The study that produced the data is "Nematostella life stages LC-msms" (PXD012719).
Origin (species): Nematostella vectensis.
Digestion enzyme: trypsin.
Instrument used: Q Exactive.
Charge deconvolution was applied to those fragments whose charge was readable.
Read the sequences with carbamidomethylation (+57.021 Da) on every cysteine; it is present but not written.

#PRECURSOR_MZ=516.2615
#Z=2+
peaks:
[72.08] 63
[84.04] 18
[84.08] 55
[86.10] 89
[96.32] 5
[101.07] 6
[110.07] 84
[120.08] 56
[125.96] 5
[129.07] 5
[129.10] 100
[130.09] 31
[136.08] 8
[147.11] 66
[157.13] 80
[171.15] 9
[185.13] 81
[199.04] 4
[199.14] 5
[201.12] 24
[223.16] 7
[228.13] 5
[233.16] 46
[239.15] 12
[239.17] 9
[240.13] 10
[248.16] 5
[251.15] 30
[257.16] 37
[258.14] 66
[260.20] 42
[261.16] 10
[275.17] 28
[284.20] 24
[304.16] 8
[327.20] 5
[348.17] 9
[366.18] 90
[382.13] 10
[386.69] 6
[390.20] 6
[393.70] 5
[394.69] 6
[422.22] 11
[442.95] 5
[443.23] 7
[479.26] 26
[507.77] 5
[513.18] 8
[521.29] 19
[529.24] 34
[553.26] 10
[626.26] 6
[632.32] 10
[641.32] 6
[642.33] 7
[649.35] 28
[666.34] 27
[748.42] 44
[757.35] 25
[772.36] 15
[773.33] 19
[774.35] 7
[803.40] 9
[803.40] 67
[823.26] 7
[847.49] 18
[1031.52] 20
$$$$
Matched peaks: 84.04 is immonium Q-NH3; 84.08 is immonium K-NH3; 86.10 is immonium L/I; 101.07 is immonium Q; 110.07 is immonium H; 129.10 is y1-H2O; 130.09 is y1-NH3; 136.08 is immonium Y; 147.11 is y1; 201.12 is a2; 240.13 is b4++; 257.16 is y2-H2O; 258.14 is y2-NH3; 275.17 is y2; 348.17 is b3-H2O; 366.18 is b3; 390.20 is y3; 393.70 is y6-NH3++; 479.26 is b4; 529.24 is internal HLYD; 553.26 is y4; 642.33 is b5; 666.34 is y5; 757.35 is b6; 803.40 is y6; 1031.52 is parent
Putative IDs: {"DLHLYDQK": "firm, 99%"}
Chemical formula: C46H70N12O15
Error: +0.1 ppm
Explained intensity: 55%
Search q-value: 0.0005
From protein: Tubulin polymerization-promoting protein family member 3 (NEMVEDRAFT_v1g235494, A7SHU5)
Precursor neutral mass: 1030.508 Da